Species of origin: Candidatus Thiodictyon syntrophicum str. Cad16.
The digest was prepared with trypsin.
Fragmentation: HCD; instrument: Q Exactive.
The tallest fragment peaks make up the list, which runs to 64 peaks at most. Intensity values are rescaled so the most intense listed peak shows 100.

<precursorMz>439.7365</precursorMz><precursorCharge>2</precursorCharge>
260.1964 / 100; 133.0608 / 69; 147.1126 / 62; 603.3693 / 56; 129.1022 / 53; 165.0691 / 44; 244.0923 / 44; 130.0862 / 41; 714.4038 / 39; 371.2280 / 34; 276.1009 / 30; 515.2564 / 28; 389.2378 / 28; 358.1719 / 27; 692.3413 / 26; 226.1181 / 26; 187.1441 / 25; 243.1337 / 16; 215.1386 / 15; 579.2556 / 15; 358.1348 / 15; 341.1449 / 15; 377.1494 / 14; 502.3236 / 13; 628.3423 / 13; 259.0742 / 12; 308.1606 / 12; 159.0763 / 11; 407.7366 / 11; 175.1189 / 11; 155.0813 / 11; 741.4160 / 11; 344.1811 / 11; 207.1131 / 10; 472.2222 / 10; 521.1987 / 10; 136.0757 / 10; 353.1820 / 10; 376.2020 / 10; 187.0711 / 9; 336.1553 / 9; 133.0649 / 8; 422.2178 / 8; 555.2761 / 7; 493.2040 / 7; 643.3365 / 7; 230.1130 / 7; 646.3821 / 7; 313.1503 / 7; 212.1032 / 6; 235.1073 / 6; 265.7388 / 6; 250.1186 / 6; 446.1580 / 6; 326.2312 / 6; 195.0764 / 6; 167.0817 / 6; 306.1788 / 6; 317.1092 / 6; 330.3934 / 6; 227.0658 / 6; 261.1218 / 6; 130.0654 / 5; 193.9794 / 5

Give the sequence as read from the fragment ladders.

The precursor ion (m/z 439.7365, charge 2+) has a neutral mass of 877.458 Da.

We read the y series from the C-terminus, starting from water plus a proton (19.018):
y1 147.1126: +128.0948 = K
y2 260.1964: +113.0838 = L/I
y3 389.2378: +129.0414 = E
y4 502.3236: +113.0858 = L/I
y5 603.3693: +101.0457 = T
The last y ion falls 275.10 short of MH+, which corresponds to a mass that would fit M(+15.99) + Q

b-ion ladder, read starting at the N-terminus, from a single proton (1.007):
b2 276.1009: +275.0936 = a mass that would fit M(+15.99) + Q
b3 377.1494: +101.0485 = T

So far the sequence reads [275.0936]TLELK, with masses in place of the unread parts. Read L as L or I.

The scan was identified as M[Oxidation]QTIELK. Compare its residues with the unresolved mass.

M[Oxidation]Q accounts for the 275.0936 gap (calc. 275.094).
Peptide mass: 877.458 Da (calculated).

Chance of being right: 99%
Peaks accounted for:
| m/z | ion |
|---|---|
| 129.1022 | y1-18 |
| 130.0862 | y1-17 |
| 147.1126 | y1 |
| 212.1032 | b2-64 |
| 259.0742 | b2-17 |
| 260.1964 | y2 |
| 276.1009 | b2 |
| 313.1503 | b3-64 |
| 344.1811 | internal-TIE |
| 371.2280 | y3-18 |
| 377.1494 | b3 |
| 389.2378 | y3 |
| 407.7366 | p-64^2+ |
| 472.2222 | b4-18 |
| 502.3236 | y4 |
| 555.2761 | b5-64 |
| 603.3693 | y5 |
| 714.4038 | y6-17 |